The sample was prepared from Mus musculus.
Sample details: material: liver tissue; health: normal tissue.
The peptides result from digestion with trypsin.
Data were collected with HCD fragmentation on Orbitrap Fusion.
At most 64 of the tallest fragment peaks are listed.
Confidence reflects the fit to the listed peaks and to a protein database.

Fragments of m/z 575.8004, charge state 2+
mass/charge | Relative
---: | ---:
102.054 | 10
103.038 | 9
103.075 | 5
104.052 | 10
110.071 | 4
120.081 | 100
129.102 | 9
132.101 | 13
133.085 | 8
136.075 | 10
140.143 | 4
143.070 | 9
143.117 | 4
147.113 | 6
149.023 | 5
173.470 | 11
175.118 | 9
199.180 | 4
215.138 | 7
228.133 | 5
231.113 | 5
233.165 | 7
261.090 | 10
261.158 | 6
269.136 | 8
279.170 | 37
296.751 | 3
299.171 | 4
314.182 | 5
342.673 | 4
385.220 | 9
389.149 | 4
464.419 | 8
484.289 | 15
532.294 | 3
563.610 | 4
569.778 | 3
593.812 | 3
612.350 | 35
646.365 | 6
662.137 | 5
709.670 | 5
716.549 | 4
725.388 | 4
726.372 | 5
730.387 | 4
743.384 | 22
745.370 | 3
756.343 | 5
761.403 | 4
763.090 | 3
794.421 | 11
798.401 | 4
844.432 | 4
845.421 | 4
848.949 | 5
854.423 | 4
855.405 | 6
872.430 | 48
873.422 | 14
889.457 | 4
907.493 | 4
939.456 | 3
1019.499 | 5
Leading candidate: K(+114.04)AAVQMEFL, probability 0.99
Theoretical neutral mass: 1149.5852 Da
Mass error: +0.9 ppm
Protein match: Solute carrier family 2, facilitated glucose transporter member 2 (Slc2a2, P14246)
Protein positions: 509-517
Protein's organism: Mus musculus
Observed mass: 1149.586 Da
Peptide ends: one end was not made by the enzyme
Identified fragments: 132.101 -> y1 | 279.170 -> y2 | 314.182 -> b2 | 385.220 -> b3 | 484.289 -> b4 | 612.350 -> b5 | 743.384 -> b6 | 872.430 -> b7 | 1019.499 -> b8 | 261.158 -> y2-18 | 854.423 -> b7-18 | 855.405 -> b7-17 | 844.432 -> a7 | 228.133 -> internal VQ | 261.090 -> internal ME | 299.171 -> internal AVQ | 389.149 -> internal QME | 102.054 -> Imm-E | 104.052 -> Imm-M | 120.081 -> Imm-F